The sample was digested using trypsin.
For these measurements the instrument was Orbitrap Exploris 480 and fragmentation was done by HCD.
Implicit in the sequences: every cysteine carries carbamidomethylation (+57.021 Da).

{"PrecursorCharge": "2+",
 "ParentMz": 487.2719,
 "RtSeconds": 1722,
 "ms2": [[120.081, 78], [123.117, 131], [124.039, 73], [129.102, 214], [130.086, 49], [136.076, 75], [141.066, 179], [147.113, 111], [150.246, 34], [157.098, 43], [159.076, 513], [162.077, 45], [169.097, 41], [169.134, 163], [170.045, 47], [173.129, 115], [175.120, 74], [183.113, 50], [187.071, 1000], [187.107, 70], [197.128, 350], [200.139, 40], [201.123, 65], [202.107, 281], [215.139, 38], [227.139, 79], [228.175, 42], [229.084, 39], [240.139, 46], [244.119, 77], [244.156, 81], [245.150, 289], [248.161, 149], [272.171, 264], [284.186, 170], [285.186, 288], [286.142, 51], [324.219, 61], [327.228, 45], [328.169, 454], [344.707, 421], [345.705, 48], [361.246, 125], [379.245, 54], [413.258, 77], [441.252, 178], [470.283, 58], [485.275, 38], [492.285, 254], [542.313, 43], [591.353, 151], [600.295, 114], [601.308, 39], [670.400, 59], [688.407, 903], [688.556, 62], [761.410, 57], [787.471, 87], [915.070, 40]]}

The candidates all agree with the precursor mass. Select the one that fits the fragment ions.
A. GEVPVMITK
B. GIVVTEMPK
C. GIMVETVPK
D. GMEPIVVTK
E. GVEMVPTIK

A fits best.

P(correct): 0.99
Annotated peaks: 187.071 b2, 688.407 y6, 159.076 a2, 328.169 int PVM, 344.707 y6^2, 197.128 int VP, 492.285 y4, 129.102 y1-18, 441.252 int PVMI, 169.134 int VP-28, 591.353 y5, 248.161 y2, 361.246 y3, 147.113 y1, 787.471 y7, 670.400 y6-18, 286.142 b3, 130.086 y1-17, 215.139 int IT